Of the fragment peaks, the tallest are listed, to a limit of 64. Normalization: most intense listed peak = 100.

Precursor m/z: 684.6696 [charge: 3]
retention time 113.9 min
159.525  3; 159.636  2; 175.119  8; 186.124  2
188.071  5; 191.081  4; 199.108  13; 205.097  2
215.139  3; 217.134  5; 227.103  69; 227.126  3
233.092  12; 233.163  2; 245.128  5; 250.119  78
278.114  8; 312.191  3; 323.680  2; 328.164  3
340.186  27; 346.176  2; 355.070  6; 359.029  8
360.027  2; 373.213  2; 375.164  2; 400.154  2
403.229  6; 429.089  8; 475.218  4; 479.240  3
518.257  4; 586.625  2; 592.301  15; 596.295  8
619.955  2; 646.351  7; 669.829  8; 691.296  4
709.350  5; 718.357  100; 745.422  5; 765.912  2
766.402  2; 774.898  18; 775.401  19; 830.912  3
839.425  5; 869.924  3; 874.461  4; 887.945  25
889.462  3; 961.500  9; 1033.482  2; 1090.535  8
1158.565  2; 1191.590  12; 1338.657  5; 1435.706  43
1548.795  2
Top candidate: NYPEIPFTESEVKDVER
Estimated probability: 99%
Not ruled out: -
Chemical formula: C91H138N22O32
Calculated mass: 2050.9848 Da
Mass error: +1.1 ppm
Matched intensity: 86%
Protein match: Uncharacterized protein aq_1776 (aq_1776, O67652)
Residues: 54-70
Organism: Aquifex aeolicus
Cleavage: one end was not made by the enzyme
Peaks accounted for: 175.119 is y1, 199.108 is internal PE-CO, 217.134 is internal PF-CO, 227.103 is internal PE, 245.128 is internal PF, 250.119 is a2, 278.114 is b2, 323.680 is y5²⁺, 328.164 is internal PFT-H2O, 340.186 is internal PEI, 346.176 is internal PFT, 373.213 is y6²⁺, 375.164 is b3, 403.229 is y3, 475.218 is internal PFTE, 518.257 is y4, 592.301 is y15³⁺, 596.295 is y10²⁺, 646.351 is y5, 669.829 is y11²⁺, 691.296 is internal PFTESE, 709.350 is y12-H2O²⁺, 718.357 is y12²⁺, 745.422 is y6, 774.898 is y13²⁺, 775.401 is y13²⁺ 13C, 830.912 is y14-NH3²⁺, 839.425 is y14²⁺, 874.461 is y7, 887.945 is y15²⁺, 961.500 is y8, 1090.535 is y9, 1191.590 is y10, 1338.657 is y11, 1435.706 is y12, 1548.795 is y13

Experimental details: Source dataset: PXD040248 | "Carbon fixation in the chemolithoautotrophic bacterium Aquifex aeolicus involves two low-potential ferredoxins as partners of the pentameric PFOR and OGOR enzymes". The sample derives from Aquifex aeolicus. Sample details: strain: VF5; material: cells; medium: SME mineral medium with H2/CO2 and thiosulfate; time: late exponential phase; extract: soluble fraction. The proteins were cleaved with trypsin. Measured on Q Exactive (HCD).